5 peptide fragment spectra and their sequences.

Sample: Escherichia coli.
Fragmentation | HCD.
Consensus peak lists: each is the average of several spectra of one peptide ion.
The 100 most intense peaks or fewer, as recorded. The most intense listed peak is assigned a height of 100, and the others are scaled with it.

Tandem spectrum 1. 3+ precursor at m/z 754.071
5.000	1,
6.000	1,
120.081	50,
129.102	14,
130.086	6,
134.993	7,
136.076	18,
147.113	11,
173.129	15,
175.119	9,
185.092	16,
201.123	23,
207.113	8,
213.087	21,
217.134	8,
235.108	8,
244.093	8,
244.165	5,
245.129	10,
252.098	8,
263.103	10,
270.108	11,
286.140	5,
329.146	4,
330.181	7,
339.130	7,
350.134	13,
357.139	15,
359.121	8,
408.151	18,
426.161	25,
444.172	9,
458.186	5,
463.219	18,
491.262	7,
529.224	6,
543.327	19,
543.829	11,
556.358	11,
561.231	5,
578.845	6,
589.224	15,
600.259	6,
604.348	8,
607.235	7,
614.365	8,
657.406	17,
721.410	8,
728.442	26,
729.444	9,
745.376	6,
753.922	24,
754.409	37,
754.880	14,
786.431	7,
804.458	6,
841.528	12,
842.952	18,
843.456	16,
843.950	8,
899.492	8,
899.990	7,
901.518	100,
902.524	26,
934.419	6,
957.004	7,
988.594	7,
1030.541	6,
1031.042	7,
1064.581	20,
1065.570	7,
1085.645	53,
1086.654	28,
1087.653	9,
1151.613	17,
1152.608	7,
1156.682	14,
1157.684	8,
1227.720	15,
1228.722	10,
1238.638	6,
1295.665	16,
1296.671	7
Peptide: LSFDINEDVAAPFIATGVRPK (very strong)
Explained intensity: 53%
Cleavages seen: 16 of 20
Ion assignments: 120.081 = immonium F; 129.102 = y1-18; 130.086 = y1-17; 147.113 = y1; 173.129 = a2; 201.123 = b2; 207.113 = int SF-28; 217.134 = int PF-28; 235.108 = int SF; 244.093 = int NE; 244.165 = y2; 245.129 = int PF; 263.103 = int FD; 286.140 = int DVA; 330.181 = b3-18; 350.134 = int SFD; 359.121 = int NED; 458.186 = int NEDV; 463.219 = b4; 543.327 = y10^2; 543.829 = y10^2 isotope; 556.358 = y5; 578.845 = y11^2; 614.365 = y12^2; 657.406 = y6; 721.410 = y14^2; 728.442 = y7; 729.444 = y7 isotope; 841.528 = y8; 842.952 = y16^2; 843.456 = y16^2 isotope; 843.950 = y16^2 2nd isotope; 899.492 = y17^2; 899.990 = y17^2 isotope; 934.419 = b8; 957.004 = y18^2; 988.594 = y9; 1030.541 = y19^2; 1031.042 = y19^2 isotope; 1085.645 = y10; 1086.654 = y10 isotope; 1087.653 = y10 2nd isotope; 1156.682 = y11; 1157.684 = y11 isotope; 1227.720 = y12; 1228.722 = y12 isotope

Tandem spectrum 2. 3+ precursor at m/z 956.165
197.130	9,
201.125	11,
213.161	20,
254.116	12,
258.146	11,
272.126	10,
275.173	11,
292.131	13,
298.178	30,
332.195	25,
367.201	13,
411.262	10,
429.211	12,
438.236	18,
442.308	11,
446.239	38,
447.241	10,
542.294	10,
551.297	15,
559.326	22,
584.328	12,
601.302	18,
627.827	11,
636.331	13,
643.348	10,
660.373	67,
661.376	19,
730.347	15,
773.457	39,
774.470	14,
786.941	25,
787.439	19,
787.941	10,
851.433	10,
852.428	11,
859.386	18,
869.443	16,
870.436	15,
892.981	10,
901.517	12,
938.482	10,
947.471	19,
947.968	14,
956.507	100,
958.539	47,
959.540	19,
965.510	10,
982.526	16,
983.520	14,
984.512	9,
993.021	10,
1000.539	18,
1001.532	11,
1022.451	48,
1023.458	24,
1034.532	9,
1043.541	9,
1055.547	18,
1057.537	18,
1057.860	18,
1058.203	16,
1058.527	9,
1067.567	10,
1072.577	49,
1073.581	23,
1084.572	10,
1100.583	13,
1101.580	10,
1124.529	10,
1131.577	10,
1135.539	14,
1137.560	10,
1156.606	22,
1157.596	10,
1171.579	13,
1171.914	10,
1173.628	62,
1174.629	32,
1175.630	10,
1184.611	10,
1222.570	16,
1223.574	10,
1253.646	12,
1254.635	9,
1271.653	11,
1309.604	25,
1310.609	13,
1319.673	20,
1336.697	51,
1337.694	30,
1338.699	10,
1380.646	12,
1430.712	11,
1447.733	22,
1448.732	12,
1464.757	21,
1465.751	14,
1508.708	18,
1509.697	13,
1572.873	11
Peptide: LTTLQDNTITTSLQYTNGQITLNGQK (very strong)
Explained intensity: 53%
Cleavages seen: 13 of 25
Ion assignments: 197.130 = b2-18; 201.125 = int SL; 258.146 = y2-17; 275.173 = y2; 292.131 = int QY; 298.178 = b3-18; 332.195 = y3; 411.262 = b4-18; 429.211 = y4-17; 446.239 = y4; 447.241 = y4 isotope; 542.294 = y5-17; 559.326 = y5; 643.348 = y6-17; 660.373 = y6; 661.376 = y6 isotope; 773.457 = y7; 774.470 = y7 isotope; 869.443 = b8-18; 870.436 = b8-18 isotope; 901.517 = y8; 958.539 = y9; 959.540 = y9 isotope; 982.526 = b9-18; 983.520 = b9-18 isotope; 984.512 = b9-18 2nd isotope; 1000.539 = b9; 1001.532 = b9 isotope; 1055.547 = y10-17; 1072.577 = y10; 1073.581 = y10 isotope; 1156.606 = y11-17; 1157.596 = y11-17 isotope; 1173.628 = y11; 1174.629 = y11 isotope; 1175.630 = y11 2nd isotope; 1271.653 = b12-18; 1319.673 = y12-17; 1336.697 = y12; 1337.694 = y12 isotope; 1338.699 = y12 2nd isotope; 1447.733 = y13-17; 1448.732 = y13-17 isotope; 1464.757 = y13; 1465.751 = y13 isotope

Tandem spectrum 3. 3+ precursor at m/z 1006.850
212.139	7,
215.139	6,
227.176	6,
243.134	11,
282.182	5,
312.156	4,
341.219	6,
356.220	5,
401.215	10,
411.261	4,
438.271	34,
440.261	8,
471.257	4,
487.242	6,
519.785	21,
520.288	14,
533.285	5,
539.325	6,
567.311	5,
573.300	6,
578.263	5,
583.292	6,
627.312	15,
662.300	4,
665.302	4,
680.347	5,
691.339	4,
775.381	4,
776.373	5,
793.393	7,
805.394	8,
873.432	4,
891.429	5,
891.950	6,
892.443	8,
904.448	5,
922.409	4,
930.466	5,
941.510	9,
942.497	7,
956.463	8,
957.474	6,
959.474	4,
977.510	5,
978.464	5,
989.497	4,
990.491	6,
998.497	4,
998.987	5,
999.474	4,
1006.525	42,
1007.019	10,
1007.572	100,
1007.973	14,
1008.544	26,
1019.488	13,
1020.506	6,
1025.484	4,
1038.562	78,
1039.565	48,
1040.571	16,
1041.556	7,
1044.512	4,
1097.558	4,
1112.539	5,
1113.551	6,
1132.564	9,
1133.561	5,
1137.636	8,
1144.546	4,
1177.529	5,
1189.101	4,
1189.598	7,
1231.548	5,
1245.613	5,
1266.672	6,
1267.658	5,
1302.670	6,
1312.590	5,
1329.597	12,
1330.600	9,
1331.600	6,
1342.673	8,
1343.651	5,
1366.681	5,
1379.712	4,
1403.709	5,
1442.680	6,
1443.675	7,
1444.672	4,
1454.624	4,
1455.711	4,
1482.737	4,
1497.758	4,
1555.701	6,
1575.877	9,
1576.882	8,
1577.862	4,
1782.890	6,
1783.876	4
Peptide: LSVMAQYYC[Carbamidomethyl]N[Deamidated]VIPVLEVPPSAFTPPPK (strong)
Explained intensity: 36%
Cleavages seen: 10 of 26
From protein: Ribosomal RNA small subunit methyltransferase A (rsmA, P06992)
Ion assignments: 282.182 = b3-18; 341.219 = y3; 438.271 = y4; 471.257 = y9^2; 519.785 = y10^2; 520.288 = y10^2 isotope; 539.325 = y5; 775.381 = b7-18; 776.373 = b7-17; 793.393 = b7; 941.510 = y9; 942.497 = y9 isotope; 956.463 = b8; 957.474 = b8 isotope; 1038.562 = y10; 1039.565 = y10 isotope; 1040.571 = y10 2nd isotope; 1137.636 = y11; 1266.672 = y12; 1267.658 = y12 isotope; 1312.590 = b11-18; 1443.675 = b12; 1444.672 = b12 isotope; 1575.877 = y15; 1576.882 = y15 isotope; 1577.862 = y15 2nd isotope

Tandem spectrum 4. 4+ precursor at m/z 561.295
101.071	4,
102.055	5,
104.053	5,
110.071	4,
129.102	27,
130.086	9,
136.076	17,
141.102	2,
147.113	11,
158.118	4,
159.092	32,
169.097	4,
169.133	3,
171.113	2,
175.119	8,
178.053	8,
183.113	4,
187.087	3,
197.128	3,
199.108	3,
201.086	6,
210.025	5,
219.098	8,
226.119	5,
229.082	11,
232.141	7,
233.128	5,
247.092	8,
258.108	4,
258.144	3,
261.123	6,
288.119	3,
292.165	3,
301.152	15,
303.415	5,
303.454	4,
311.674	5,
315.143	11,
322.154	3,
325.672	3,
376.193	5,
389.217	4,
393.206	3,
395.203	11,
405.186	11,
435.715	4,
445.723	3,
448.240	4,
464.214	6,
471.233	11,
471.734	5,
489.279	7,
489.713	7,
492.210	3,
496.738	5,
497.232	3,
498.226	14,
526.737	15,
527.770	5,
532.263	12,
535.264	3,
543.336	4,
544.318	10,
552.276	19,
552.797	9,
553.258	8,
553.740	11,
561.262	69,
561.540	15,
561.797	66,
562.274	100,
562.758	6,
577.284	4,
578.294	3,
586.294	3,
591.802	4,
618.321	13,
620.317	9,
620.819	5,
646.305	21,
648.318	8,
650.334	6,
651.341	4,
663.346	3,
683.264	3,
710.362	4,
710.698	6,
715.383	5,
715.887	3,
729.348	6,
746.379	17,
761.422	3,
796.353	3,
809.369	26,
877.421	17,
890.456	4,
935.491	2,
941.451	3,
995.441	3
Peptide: LNERHYGALQGLNKAETAEK (very strong)
Explained intensity: 20%
Cleavages seen: 13 of 19
From protein: 2,3-bisphosphoglycerate-dependent phosphoglycerate mutase (gpmA, P62707)
Ion assignments: 101.071 = immonium Q; 102.055 = immonium E; 110.071 = immonium H; 129.102 = y1-18; 130.086 = y1-17; 136.076 = immonium Y; 147.113 = y1; 258.144 = y2-18; 325.672 = b5^2; 435.715 = b7^2; 448.240 = y4; 471.233 = b8^2; 471.734 = b8^2 isotope; 527.770 = b9^2; 577.284 = y5; 578.294 = y5 isotope; 586.294 = y11-17^2; 591.802 = b10^2; 620.317 = b11^2; 620.819 = b11^2 isotope; 648.318 = y6; 650.334 = b5; 651.341 = b5 isotope; 710.362 = y19^3; 710.698 = y19^3 isotope; 715.383 = y14^2; 715.887 = y14^2 isotope; 890.456 = y8; 941.451 = b8

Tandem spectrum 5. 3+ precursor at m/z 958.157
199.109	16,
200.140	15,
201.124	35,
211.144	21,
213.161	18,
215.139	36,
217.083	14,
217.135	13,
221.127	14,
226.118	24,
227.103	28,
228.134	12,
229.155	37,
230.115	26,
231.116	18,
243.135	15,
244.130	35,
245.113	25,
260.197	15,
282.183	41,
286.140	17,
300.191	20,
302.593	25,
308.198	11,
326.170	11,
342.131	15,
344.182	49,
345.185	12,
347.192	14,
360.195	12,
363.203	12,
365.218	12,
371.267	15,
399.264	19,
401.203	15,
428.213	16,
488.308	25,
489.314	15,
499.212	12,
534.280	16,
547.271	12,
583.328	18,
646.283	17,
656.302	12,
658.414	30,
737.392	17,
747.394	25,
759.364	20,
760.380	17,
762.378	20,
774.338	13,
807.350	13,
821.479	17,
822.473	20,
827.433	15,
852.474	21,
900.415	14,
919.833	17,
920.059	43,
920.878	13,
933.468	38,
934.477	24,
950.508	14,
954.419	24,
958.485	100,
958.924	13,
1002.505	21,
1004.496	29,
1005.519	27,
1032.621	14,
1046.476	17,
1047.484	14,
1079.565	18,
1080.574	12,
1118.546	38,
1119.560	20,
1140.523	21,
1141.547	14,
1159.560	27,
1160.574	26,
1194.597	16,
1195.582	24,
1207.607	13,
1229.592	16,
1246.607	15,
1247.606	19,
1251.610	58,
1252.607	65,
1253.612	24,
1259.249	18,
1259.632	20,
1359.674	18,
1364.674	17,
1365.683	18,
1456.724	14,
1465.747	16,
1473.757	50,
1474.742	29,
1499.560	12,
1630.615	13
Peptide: LSVVIGSSPQMWLN[Deamidated]LQNAWSLAEAEK (strong)
Explained intensity: 21%
Cleavages seen: 11 of 25
From protein: Uncharacterized HTH-type transcriptional regulator YddM (yddM, P67699)
Ion assignments: 201.124 = b2; 282.183 = b3-18; 300.191 = b3; 347.192 = y3; 371.267 = a4; 399.264 = b4; 401.203 = int SLAE; 547.271 = y5; 747.394 = y7; 822.473 = b9-18; 933.468 = y8; 934.477 = y8 isotope; 1004.496 = y9; 1118.546 = y10; 1119.560 = y10 isotope; 1229.592 = y11-17; 1246.607 = y11; 1247.606 = y11 isotope; 1359.674 = y12; 1456.724 = y13-18